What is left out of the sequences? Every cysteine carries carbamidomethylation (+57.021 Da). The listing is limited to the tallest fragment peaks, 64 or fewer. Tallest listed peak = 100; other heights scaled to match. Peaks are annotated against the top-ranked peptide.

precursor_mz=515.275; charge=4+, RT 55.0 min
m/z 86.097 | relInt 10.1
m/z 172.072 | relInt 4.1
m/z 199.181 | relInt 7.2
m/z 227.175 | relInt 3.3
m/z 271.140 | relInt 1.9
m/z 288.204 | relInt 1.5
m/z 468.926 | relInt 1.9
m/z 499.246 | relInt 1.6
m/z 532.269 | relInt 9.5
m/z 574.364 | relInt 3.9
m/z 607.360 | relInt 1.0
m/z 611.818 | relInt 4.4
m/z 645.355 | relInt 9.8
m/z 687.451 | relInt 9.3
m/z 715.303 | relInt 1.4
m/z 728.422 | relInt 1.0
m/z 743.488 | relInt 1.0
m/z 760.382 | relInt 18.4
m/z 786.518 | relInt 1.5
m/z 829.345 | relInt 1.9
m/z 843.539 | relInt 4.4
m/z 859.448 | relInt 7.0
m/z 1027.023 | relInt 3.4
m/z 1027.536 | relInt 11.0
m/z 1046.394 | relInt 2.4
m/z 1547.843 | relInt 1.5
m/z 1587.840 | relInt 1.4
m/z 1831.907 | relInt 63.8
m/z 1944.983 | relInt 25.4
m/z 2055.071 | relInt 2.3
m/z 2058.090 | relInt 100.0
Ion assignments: y(5) = 574.364; y(6) = 687.451; y(7) = 786.518; y(8) = 843.539; y(15) = 1587.840; y(17) = 1831.907; y(18) = 1944.983; b(2) = 227.175; a(2) = 199.181; immonium L/I = 86.097
First choice: LLDEGRAGENCGVLLRGTK
Match confidence: 0.90
PTMs: only the fixed ones
Formula: C85H148N28O29S
Calculated mass: 2057.0688 Da
Share of listed intensity explained: 41%
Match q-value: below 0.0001
Order not fixed by the main ion series: D3-E4, G5-C11, L15-K19

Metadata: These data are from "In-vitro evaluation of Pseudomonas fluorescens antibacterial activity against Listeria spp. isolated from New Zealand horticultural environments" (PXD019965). Species: Pseudomonas fluorescens. Recorded for this sample: material: cells; medium: BHI broth; time: 24 h growth; extract: whole-cell lysate, tryptic digest. Proteolytic enzyme: trypsin. Mass spectrometer: TripleTOF 6600.